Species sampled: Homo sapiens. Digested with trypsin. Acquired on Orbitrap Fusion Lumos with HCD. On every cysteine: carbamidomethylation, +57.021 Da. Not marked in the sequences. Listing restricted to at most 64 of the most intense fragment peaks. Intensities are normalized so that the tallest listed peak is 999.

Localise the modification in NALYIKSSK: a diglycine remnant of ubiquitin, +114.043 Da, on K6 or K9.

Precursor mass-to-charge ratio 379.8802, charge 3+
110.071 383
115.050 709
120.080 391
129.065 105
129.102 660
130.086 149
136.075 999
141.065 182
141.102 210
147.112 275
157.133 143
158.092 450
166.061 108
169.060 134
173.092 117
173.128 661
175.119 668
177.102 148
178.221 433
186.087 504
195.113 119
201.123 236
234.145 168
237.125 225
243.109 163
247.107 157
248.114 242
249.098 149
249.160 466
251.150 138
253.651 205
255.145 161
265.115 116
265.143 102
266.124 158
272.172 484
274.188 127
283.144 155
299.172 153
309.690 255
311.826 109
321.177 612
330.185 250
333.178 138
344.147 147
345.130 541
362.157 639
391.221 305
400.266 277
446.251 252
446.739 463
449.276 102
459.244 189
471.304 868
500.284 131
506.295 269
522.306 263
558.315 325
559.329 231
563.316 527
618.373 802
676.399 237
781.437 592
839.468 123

The site of modification is K6; the peptide is NALYIK[+114.0429]SSK. What is seen for y1 at 147.112, y2 at 234.145 and y3 at 321.177 fits K6 and does not fit K9.

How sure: 0.99
Explained peaks:
136.075  imm(Y)
129.102  y1-H2O
321.177  y3
563.316  y4
186.087  b2
158.092  a2
147.112  y1
676.399  y5
234.145  y2
299.172  b3
130.086  y1-NH3
169.060  b2-NH3
839.468  y6